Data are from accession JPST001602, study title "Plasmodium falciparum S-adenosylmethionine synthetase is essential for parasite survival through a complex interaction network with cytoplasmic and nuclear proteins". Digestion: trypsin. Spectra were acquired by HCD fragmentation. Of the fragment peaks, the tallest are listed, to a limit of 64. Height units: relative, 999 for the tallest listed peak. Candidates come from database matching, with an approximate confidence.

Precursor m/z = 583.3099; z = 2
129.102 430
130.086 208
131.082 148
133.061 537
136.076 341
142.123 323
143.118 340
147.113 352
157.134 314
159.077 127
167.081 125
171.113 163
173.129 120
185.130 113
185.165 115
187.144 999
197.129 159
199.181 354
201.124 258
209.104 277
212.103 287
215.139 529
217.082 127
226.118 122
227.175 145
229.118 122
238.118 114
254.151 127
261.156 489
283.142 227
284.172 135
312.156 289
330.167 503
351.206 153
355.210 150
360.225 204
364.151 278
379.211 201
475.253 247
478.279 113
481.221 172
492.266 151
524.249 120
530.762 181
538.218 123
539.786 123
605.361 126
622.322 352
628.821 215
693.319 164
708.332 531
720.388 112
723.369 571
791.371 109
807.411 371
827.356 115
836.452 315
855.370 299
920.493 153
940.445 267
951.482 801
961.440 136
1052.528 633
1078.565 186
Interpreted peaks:
y1+ +K: 147.113
y2+ +N: 261.156
y3+ +V: 360.225
y4+ +D: 475.253
y5+ +F: 622.322
y6+ +T: 723.369
y7+ +L: 836.452
y8+ +D: 951.482
y9+ +T: 1052.528
b2+ +IT: 215.139
b3+ +D: 330.167
y1-H2O+: 129.102
y1-NH3+: 130.086
b2-H2O+: 197.129
b3-H2O+: 312.156
a2+: 187.144
internal TFD: 364.151
Peptide: ITDLTFDVNK
Reliability: near certain, 99%
Elemental formula: C52H84N12O18 | Mass error: +2.2 ppm | Cleavages seen: 9 of 9 | Precursor neutral mass: 1164.605 Da | Stretches of unproven order: none